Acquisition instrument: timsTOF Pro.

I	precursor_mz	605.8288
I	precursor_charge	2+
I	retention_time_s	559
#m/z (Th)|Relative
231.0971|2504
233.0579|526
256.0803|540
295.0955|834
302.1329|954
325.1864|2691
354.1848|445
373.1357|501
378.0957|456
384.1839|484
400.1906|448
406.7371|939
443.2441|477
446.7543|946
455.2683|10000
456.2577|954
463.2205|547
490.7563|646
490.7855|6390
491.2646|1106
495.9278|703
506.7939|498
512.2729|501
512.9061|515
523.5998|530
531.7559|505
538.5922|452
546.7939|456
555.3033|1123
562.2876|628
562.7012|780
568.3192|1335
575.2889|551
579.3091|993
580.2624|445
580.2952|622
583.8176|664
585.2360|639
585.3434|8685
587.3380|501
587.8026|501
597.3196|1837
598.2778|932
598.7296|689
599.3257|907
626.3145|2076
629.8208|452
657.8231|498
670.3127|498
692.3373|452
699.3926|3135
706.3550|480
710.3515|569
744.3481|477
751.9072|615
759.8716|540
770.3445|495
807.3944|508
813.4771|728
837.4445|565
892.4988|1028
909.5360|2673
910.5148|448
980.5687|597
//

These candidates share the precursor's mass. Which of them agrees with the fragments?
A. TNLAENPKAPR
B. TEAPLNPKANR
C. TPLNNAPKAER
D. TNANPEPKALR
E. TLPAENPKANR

Answer: B (TEAPLNPKANR). Matched b and y ion counts: 1 for A, 12 for B, 1 for C, 1 for D and 5 for E.

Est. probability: 99%
Matched peaks:
231.0971: b2
302.1329: b3
325.1864: PLN internal
406.7371: y7++
446.7543: y8-NH3++
455.2683: y8++
490.7855: y9++
512.2729: b5
546.7939: y10-NH3++
555.3033: y10++
568.3192: y5-NH3
585.3434: y5
597.3196: precursor-NH3++
626.3145: b6
699.3926: y6
892.4988: y8-NH3
909.5360: y8
980.5687: y9